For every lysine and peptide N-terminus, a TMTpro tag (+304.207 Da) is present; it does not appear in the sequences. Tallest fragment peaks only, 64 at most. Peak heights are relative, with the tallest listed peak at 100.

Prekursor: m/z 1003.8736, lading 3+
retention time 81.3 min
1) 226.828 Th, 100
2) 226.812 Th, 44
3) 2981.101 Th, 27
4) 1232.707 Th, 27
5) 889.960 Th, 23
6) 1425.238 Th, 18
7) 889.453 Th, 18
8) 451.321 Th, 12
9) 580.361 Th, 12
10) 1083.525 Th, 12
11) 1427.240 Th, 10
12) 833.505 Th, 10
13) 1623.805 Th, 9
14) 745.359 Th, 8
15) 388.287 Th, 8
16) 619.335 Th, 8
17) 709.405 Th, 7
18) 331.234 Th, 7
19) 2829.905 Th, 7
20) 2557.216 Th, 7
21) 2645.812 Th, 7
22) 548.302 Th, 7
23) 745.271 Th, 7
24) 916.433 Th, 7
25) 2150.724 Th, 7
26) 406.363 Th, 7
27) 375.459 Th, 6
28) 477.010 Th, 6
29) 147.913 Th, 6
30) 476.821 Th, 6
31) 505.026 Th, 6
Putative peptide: ENAYTAEMMKPALELEEK (0.90)
Molecular formula: C114[13C]21H220N24[15N]6O41S2 | Monoisotopic mass: 3008.6020 Da | Explained intensity: 28% | Backbone bonds with an ion: 7 of 17 | Protein: PtrB protein (ptrB, Q6MII2) | Observed mass: 3008.599 Da
Assigned peaks: y8 1232.71, b10++ isotope 889.96, b10++ 889.45, y1 451.32, y2 580.36, b7 1083.53, b3 619.34, y3 709.41, b2 548.30

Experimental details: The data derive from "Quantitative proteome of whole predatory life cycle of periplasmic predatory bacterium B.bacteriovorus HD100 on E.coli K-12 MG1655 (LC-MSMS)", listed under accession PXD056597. Origin (species): Bdellovibrio bacteriovorus HD100. Sample conditions: strain: HD100 and K-12 MG1655; material: cell pellet; genotype: wild type; medium: Ca/HEPES buffer. Digest: trypsin. Analysis was carried out on Orbitrap Fusion Lumos.